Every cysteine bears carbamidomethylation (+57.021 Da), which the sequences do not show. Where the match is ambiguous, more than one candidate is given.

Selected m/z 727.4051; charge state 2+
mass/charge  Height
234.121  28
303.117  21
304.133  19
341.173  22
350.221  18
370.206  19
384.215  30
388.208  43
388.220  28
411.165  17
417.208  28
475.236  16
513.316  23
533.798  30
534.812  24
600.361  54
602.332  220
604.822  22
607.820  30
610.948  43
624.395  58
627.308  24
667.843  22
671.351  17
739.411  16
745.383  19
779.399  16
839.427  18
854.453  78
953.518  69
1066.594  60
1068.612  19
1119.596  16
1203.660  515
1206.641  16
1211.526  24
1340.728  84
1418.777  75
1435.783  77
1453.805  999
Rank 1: LHHLVDDKIHAR
Chance of being right: 99%
Error: +0.5 ppm
Matched intensity: 77%
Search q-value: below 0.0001
Species: Caulobacter vibrioides
Precursor neutral mass: 1452.796 Da
Peak identities: 350.221 -> internal HLV | 388.208 -> b3 | 533.798 -> y9 2+ | 600.361 -> b5 | 602.332 -> y10 2+ | 604.822 -> b10 2+ | 624.395 -> y5 | 739.411 -> y6 | 854.453 -> y7 | 953.518 -> y8 | 1066.594 -> y9 | 1203.660 -> y10 | 1340.728 -> y11 | 1453.805 -> parent

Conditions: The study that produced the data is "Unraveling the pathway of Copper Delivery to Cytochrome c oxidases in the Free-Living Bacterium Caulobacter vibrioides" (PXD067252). Organism: Caulobacter vibrioides NA1000. Sample conditions: strain: NA1000; material: whole cells. Digestion of the proteins employed trypsin. The experiment used timsTOF Pro as its mass spectrometer.